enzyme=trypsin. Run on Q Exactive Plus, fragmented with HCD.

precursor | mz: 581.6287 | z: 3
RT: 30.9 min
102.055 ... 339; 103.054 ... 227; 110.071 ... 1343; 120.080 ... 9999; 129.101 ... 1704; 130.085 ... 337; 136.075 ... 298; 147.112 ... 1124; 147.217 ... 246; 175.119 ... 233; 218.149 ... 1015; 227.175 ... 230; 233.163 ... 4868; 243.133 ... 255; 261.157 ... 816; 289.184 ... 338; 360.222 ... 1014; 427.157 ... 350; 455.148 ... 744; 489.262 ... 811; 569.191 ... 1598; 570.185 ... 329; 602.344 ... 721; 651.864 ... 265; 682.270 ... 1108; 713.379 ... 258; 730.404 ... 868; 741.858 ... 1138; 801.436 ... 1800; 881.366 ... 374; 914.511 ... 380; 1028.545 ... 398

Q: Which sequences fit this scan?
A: FLSDDHNIAQIEAAAK 0.99

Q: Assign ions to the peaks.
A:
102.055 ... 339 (imm(E)); 103.054 ... 227 (unassigned); 110.071 ... 1343 (imm(H)); 120.080 ... 9999 (imm(F)); 129.101 ... 1704 (y(1)-H2O); 130.085 ... 337 (y(1)-NH3); 136.075 ... 298 (unassigned); 147.112 ... 1124 (y(1)); 147.217 ... 246 (unassigned); 175.119 ... 233 (unassigned); 218.149 ... 1015 (y(2)); 227.175 ... 230 (unassigned); 233.163 ... 4868 (a(2)); 243.133 ... 255 (internal IE); 261.157 ... 816 (b(2)); 289.184 ... 338 (y(3)); 360.222 ... 1014 (y(4)); 427.157 ... 350 (unassigned); 455.148 ... 744 (internal SDDH); 489.262 ... 811 (y(5)); 569.191 ... 1598 (unassigned); 570.185 ... 329 (unassigned); 602.344 ... 721 (y(6)); 651.864 ... 265 (unassigned); 682.270 ... 1108 (unassigned); 713.379 ... 258 (y(7)-NH3); 730.404 ... 868 (y(7)); 741.858 ... 1138 (y(14)++); 801.436 ... 1800 (y(8)); 881.366 ... 374 (unassigned); 914.511 ... 380 (unassigned); 1028.545 ... 398 (unassigned)

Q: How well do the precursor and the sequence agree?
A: Expected m/z 581.6284; deviation +0.4 ppm.

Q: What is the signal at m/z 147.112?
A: The peak at m/z 147.112 is the ion y(1), which here means the last residue (K), charge 1+.